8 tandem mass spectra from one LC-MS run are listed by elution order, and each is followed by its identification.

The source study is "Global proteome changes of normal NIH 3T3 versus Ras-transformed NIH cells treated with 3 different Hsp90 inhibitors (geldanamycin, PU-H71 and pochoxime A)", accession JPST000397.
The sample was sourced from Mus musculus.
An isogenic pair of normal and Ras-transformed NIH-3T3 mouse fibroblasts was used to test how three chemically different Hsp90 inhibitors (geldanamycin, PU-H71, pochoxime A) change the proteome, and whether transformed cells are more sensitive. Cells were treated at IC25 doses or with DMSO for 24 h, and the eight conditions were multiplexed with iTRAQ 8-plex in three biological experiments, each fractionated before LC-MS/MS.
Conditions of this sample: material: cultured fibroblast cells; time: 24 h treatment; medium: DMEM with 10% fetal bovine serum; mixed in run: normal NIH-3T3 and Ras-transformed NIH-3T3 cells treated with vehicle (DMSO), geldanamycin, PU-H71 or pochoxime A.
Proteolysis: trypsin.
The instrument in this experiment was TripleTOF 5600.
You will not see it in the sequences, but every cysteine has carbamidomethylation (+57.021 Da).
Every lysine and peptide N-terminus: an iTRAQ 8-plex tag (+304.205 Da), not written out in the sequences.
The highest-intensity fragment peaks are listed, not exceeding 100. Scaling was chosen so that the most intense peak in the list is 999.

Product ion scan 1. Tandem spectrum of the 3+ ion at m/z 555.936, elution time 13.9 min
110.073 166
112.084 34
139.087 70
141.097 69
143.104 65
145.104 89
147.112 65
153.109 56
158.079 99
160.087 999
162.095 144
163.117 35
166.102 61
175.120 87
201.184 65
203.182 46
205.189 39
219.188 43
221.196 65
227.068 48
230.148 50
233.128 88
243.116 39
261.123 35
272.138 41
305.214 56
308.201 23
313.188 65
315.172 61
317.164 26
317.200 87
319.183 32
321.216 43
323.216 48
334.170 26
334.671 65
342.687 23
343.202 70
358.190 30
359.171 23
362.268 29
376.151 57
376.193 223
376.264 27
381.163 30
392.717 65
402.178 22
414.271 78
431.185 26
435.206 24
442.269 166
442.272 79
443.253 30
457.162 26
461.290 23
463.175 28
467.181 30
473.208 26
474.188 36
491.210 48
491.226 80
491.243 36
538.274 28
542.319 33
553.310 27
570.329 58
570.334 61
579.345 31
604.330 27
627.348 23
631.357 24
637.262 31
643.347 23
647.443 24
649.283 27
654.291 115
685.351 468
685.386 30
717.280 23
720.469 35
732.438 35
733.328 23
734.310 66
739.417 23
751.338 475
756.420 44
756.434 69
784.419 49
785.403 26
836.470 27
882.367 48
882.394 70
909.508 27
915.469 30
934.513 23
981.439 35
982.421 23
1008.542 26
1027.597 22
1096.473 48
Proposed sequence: HQDVMPYDSNR
Certainty: 99%
Molecular formula: C63[13C]7H108N21[15N]O23S
Organism: Mus musculus
Annotation:
- imm. H, 110.073
- y1, 175.120
- y2-NH3, 272.138
- intact tag, 305.214
- b3-NH3++, 334.671
- y3-H2O, 358.190
- y3-NH3, 359.171
- PYD internal, 376.151
- y3, 376.193
- b4++, 392.717
- a1, 414.271
- b1, 442.272
- y4-H2O, 473.208
- y4-NH3, 474.188
- y4, 491.226
- b2-NH3, 553.310
- b2, 570.329
- y5-NH3, 637.262
- y5, 654.291
- b3, 685.351
- y6-H2O, 733.328
- y6-NH3, 734.310
- y6, 751.338
- a4, 756.434
- b4, 784.419
- y7, 882.367
- b5, 915.469
- y8, 981.439
- y9, 1096.473

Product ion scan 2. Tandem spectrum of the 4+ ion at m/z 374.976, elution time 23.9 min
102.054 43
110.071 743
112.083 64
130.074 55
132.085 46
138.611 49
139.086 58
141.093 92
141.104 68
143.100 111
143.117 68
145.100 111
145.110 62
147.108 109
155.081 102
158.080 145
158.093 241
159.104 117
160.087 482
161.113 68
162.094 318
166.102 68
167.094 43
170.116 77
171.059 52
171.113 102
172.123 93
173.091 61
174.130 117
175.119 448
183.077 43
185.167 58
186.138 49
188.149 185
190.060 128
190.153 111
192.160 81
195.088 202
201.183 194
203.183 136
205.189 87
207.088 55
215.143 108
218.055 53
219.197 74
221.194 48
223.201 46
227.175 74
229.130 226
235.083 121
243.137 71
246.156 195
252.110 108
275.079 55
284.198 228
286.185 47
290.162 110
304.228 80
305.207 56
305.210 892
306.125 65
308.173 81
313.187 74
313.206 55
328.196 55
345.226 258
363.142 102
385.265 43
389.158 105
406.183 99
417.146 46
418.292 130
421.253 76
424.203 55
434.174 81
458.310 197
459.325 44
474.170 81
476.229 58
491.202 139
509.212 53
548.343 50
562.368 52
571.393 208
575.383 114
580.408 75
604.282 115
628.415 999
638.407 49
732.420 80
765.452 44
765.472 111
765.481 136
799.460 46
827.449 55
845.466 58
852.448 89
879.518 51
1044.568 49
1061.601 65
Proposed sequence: LEANHGLLVAR
Certainty: 99%
Molecular formula: C59[13C]7H113N20[15N]O18
Organism: Mus musculus
Annotation:
- imm. E, 102.054
- imm. H, 110.071
- y1-NH3, 158.093
- y1, 175.119
- y2-NH3, 229.130
- y2, 246.156
- GLL internal, 284.198
- HGL internal, 308.173
- y3-NH3, 328.196
- y3, 345.226
- HGLL internal, 421.253
- y4, 458.310
- y5, 571.393
- y6, 628.415
- b4, 732.420
- y7, 765.472
- b5-NH3, 852.448
- y8, 879.518

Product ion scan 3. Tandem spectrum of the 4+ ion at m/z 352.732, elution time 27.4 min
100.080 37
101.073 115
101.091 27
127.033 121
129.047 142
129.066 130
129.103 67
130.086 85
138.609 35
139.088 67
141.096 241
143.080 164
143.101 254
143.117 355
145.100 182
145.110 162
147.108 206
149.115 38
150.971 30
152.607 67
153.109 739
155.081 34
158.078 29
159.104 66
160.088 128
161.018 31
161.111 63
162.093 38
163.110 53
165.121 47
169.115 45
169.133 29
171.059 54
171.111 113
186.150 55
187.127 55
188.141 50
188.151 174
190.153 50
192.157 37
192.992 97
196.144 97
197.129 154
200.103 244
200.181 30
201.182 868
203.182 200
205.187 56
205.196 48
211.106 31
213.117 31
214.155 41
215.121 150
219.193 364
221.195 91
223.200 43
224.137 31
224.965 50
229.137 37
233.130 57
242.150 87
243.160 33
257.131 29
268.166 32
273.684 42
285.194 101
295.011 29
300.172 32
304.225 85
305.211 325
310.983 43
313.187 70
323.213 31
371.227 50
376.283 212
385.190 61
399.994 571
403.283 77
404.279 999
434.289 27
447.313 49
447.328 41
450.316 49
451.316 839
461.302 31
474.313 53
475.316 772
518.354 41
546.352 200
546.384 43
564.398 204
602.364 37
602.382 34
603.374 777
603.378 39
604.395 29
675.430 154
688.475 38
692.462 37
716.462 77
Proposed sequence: VAAGLQIK
Certainty: 99%
Molecular formula: C50[13C]14H114N16[15N]2O16
Organism: Mus musculus
Annotation:
- AAG internal, 200.103
- AGL internal, 242.150
- intact tag, 305.211
- AAGL internal, 313.187
- a1, 376.283
- y4++, 403.283
- b1, 404.279
- y1-NH3, 434.289
- a2, 447.328
- y1, 451.316
- b2, 475.316
- a3, 518.354
- b3, 546.352
- y2, 564.398
- b4, 603.378
- y3-NH3, 675.430
- y3, 692.462
- b5, 716.462

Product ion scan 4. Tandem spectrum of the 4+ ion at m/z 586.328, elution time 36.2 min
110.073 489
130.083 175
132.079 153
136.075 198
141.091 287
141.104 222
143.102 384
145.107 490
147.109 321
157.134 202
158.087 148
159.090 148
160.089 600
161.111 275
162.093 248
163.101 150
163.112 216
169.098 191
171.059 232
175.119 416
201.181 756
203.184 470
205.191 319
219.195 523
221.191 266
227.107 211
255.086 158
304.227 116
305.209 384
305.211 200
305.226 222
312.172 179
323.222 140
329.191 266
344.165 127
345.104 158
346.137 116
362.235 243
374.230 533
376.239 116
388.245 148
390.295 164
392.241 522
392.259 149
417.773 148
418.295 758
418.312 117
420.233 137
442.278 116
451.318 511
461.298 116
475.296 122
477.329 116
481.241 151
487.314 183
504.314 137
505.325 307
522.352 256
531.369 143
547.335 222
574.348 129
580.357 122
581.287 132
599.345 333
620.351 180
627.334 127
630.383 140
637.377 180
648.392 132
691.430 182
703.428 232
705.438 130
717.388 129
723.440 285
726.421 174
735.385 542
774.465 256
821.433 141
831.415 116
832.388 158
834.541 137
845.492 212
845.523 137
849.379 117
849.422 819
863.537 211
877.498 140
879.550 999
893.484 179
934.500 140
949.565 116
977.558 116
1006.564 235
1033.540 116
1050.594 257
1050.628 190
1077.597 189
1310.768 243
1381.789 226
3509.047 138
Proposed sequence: SINDNIAIFTDVQKR
Certainty: 90%
Molecular formula: C89[13C]14H172N28[15N]2O31
Organism: Mus musculus
Annotation:
- y1, 175.119
- intact tag, 305.211
- b1, 392.241
- y4++, 417.773
- y5++, 475.296
- a2, 477.329
- b2-H2O, 487.314
- b2, 505.325
- y7++, 599.345
- b5-NH3, 831.415
- y4, 834.541
- y5, 949.565
- y6, 1050.628
- y8, 1310.768
- y9, 1381.789

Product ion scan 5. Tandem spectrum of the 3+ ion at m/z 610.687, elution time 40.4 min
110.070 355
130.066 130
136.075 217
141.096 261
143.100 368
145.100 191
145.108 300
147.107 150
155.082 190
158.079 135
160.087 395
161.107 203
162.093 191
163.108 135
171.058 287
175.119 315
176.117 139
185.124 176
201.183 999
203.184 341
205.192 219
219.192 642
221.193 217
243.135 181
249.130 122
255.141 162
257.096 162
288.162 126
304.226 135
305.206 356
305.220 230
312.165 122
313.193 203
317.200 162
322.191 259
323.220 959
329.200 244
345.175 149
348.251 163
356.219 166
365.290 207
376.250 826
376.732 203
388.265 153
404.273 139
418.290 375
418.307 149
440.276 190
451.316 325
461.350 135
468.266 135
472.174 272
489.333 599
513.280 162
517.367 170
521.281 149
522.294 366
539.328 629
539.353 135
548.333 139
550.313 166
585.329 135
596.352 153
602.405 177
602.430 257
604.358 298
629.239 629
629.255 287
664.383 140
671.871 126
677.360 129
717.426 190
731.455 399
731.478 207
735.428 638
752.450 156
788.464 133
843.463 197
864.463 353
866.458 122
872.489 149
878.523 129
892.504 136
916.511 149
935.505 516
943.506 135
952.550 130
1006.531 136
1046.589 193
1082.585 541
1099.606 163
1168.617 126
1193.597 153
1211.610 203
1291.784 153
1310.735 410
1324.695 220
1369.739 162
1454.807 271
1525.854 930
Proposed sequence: ALLEFAEGRPLGPR
Certainty: 99%
Molecular formula: C76[13C]7H136N23[15N]O22
Organism: Mus musculus
Annotation:
- y1, 175.119
- y2-NH3, 255.141
- y3-NH3, 312.165
- a1, 348.251
- LLE internal, 356.219
- b1, 376.250
- y7++, 376.732
- y9-NH3++, 468.266
- b2, 489.333
- y5-NH3, 522.294
- y5, 539.328
- y10++, 550.313
- b3, 602.430
- b4, 731.455
- y7-NH3, 735.428
- y7, 752.450
- y8-NH3, 864.463
- b5, 878.523
- y9-NH3, 935.505
- y9, 952.550
- y10-NH3, 1082.585
- y10, 1099.606
- y11-NH3, 1211.610
- y12-NH3, 1324.695
- y13, 1454.807

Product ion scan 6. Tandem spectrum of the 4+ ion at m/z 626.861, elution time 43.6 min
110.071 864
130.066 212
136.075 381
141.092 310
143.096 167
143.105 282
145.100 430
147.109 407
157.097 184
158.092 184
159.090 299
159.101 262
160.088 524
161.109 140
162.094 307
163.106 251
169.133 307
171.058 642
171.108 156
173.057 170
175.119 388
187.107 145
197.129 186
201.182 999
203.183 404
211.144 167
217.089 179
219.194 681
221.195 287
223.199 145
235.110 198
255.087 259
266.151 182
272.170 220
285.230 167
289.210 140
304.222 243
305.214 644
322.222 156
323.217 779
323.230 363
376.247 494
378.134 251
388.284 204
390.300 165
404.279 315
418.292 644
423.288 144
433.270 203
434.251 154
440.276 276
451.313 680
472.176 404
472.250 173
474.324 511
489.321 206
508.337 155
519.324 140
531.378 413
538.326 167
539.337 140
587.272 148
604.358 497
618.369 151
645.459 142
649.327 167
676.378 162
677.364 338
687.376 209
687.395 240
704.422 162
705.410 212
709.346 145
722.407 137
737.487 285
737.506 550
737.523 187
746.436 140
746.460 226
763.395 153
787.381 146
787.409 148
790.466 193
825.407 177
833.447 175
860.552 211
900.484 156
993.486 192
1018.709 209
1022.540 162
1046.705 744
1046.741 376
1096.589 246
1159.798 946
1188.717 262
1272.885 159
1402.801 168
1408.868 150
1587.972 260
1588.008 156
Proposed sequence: VASDIWKPVLSIDAEPR
Certainty: 90%
Molecular formula: C100[13C]14H186N28[15N]2O32
Organism: Mus musculus
Annotation:
- y1-NH3, 158.092
- imm. W, 159.090
- y1, 175.119
- y2, 272.170
- b1, 404.279
- y4, 472.250
- y5, 587.272
- b4, 677.364
- y7, 787.381
- b5, 790.466
- y8, 900.484
- y10, 1096.589
- b7, 1408.868

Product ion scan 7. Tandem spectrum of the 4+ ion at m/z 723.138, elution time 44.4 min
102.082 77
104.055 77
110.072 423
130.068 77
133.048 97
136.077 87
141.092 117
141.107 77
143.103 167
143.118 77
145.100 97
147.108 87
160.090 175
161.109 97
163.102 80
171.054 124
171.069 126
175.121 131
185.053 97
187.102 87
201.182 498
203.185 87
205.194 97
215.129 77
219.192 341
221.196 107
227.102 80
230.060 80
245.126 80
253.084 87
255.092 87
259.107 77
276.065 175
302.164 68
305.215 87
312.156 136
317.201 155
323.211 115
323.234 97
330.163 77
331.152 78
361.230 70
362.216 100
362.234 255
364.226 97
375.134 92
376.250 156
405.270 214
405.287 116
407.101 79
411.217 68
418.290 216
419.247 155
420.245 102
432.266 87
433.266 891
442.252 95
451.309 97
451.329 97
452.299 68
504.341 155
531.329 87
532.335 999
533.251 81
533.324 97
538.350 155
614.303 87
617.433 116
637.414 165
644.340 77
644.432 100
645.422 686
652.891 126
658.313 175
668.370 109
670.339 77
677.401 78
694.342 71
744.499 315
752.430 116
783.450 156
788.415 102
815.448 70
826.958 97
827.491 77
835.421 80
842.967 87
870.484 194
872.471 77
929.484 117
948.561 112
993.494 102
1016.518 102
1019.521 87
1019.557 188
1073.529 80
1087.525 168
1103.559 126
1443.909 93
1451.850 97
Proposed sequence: GAVLVCDMSSNFLSRPVDVSK
Certainty: 99%
Molecular formula: C111[13C]14H209N33[15N]2O38S2
Organism: Mus musculus
Annotation:
- imm. M, 104.055
- intact tag, 305.215
- PVD internal, 312.156
- b1, 362.234
- VCD internal, 375.134
- a2, 405.270
- b2, 433.266
- a3, 504.341
- b3, 532.335
- y2, 538.350
- y3, 637.414
- b4, 645.422
- y9++, 652.891
- b5, 744.499
- y11++, 783.450
- y12++, 826.958
- y13++, 870.484
- y6, 948.561
- b7, 1019.557
- y16++, 1073.529
- y10, 1451.850

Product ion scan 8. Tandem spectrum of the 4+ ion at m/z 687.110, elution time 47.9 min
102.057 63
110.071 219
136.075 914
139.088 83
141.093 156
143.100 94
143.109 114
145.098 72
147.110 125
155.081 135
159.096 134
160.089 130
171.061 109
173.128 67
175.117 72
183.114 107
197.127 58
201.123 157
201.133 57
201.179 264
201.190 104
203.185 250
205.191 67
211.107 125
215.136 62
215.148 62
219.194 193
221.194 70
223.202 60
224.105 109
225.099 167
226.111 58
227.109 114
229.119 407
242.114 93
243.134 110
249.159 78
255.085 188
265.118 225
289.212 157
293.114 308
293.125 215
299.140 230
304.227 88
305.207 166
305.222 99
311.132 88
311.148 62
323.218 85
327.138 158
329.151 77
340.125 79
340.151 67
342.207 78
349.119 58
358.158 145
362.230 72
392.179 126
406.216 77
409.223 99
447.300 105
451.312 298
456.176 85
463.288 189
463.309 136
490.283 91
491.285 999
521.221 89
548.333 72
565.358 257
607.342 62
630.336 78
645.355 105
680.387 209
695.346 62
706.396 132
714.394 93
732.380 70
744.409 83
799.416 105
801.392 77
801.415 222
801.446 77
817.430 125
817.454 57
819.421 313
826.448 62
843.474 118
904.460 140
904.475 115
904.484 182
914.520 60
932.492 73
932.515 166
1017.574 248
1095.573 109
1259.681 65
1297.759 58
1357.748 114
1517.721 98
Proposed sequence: WPGSSLYYEVEILSHDNK
Certainty: 99%
Molecular formula: C112[13C]14H189N29[15N]2O37
Organism: Mus musculus
Annotation:
- imm. H, 110.071
- imm. Y, 136.075
- PGS internal, 242.114
- SHD internal, 340.125
- EVE-H2O internal, 340.151
- EVE internal, 358.158
- YEV internal, 392.179
- y4++, 409.223
- y1, 451.312
- YYE internal, 456.176
- a1, 463.288
- b1, 491.285
- YEVE internal, 521.221
- y2-NH3, 548.333
- y2, 565.358
- b3, 645.355
- y3, 680.387
- b4-H2O, 714.394
- y10++, 744.409
- b5-H2O, 801.415
- y11-NH3++, 817.430
- y4, 817.454
- b5, 819.421
- y5, 904.475
- b6-H2O, 914.520
- b6, 932.515
- y6, 1017.574
- b7, 1095.573
- y8, 1259.681